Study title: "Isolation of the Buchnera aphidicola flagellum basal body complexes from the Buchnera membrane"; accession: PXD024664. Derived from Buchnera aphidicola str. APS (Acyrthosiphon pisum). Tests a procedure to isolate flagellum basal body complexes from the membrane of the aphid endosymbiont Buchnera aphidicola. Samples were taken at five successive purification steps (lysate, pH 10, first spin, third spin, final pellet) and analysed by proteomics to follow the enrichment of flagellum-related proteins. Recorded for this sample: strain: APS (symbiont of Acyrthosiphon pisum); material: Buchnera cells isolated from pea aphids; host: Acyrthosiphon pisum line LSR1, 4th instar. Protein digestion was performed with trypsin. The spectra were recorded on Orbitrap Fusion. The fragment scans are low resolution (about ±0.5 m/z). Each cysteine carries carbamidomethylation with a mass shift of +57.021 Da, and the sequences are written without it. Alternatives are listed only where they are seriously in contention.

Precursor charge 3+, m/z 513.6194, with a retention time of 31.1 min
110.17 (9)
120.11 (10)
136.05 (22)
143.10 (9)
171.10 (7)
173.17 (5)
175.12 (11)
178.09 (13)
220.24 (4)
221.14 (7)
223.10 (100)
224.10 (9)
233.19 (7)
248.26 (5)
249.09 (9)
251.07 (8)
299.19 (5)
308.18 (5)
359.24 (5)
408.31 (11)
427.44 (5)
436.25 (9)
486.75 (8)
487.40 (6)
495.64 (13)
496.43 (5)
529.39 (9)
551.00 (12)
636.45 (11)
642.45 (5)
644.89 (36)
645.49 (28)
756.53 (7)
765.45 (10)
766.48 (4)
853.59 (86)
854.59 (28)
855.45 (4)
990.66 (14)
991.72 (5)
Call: SYGIQHPNLGIALR
Probability: 99%
Bond coverage: 9 of 13 | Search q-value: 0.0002 | Protein: Alkyl hydroperoxide reductase C (BU182, P57279) | Position in protein: 113-126 | Precursor neutral mass: 1537.836 Da | Residues whose order the peaks leave open: S1-Y2, I4-Q5, G10-I11, A12-L13
Peak labels: 223.10 -> a2; 853.59 -> y8; 644.89 -> y12²⁺; 854.59 -> y8+i; 136.05 -> imm. Y; 990.66 -> y9; 495.64 -> y9²⁺; 175.12 -> y1; 765.45 -> b7-H2O; 529.39 -> y5; 110.17 -> imm. H; 251.07 -> b2; 756.53 -> y7; 233.19 -> b2-H2O; 427.44 -> y8²⁺; 642.45 -> y6; 308.18 -> b3; 991.72 -> y9+i; 359.24 -> y3; 766.48 -> b7-H2O+i